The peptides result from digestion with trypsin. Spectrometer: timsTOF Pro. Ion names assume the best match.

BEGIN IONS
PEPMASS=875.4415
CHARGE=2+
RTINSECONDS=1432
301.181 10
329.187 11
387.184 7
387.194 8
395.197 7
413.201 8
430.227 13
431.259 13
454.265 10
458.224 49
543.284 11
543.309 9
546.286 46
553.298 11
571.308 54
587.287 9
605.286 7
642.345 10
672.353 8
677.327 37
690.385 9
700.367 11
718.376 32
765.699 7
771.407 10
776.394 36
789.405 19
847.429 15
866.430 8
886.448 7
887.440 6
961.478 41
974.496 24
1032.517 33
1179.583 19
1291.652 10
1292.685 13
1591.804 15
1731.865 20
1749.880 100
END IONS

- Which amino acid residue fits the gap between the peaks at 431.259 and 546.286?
  Peak-to-peak difference 115.027; matches asparagine (N) with deamidation, residue mass 115.027.

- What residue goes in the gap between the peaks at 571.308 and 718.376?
  They sit 147.068 apart, and that matches phenylalanine (F) (residue mass 147.068).

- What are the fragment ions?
  y5 = 431.259, y6 +N(deam) = 546.286, y7 +M = 677.327, y8 +V = 776.394, y9 +A = 847.429, y10 +N = 961.478, y11 +A = 1032.517, y12 +F = 1179.583, y13 +L = 1292.685, y16 +GLE = 1591.804, b4 = 329.187, b5 +E = 458.224, b6 +L = 571.308, b7 +F = 718.376, b8 +A = 789.405, b10 +NA = 974.496, b6-H2O = 553.298, b7-H2O = 700.367, b8-H2O = 771.407, b9-NH3 = 886.448, a5 = 430.227, a6 = 543.309, a7 = 690.385, p-H2O++ = 866.430, p = 1749.880

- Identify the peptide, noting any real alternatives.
  ASGLELFANAVMN(deam)GGGLK (very strong)

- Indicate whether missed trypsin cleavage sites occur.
  No.